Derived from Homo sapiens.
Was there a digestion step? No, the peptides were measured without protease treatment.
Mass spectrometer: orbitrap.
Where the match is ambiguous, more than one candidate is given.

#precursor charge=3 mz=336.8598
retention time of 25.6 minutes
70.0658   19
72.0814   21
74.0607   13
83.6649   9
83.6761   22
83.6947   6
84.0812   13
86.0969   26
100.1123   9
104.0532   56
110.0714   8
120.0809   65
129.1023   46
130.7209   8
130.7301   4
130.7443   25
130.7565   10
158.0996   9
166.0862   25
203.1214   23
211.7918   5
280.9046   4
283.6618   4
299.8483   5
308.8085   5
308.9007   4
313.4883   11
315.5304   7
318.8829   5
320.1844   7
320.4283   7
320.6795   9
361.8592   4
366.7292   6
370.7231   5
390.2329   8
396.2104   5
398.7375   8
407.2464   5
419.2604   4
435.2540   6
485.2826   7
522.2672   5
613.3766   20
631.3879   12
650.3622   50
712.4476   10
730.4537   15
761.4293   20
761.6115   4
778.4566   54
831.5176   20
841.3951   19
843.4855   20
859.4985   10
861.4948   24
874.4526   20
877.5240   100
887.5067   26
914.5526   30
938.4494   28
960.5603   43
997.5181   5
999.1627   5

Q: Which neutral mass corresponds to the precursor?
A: 1007.558 Da; that is (m/z − 1.00728) times 3.

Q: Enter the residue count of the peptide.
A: Length: 8 residues.

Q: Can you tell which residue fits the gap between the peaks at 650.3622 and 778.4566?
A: The match is lysine (K): gap 128.0944, residue mass 128.0950.

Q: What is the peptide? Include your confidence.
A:
- MVKKRAEF (prob. 0.99)

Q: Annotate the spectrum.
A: 72.08: imm V, 84.08: imm K-NH3, 104.05: imm M, 120.08: imm F, 166.09: y(1), 203.12: a(2), 485.28: int(KRAE), 522.27: y(4), 650.36: y(5), 761.43: y(6)-NH3, 778.46: y(6), 843.49: b(7), 877.52: y(7)

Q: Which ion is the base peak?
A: The ion observed at m/z 877.5240 is y(7). It represents the last 7 residues (VKKRAEF), charge 1+.

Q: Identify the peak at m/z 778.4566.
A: m/z 778.4566: y(6), the last 6 residues (KKRAEF), charge 1+.

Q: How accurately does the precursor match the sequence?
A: Error -1.0 ppm vs. calculated m/z 336.8602.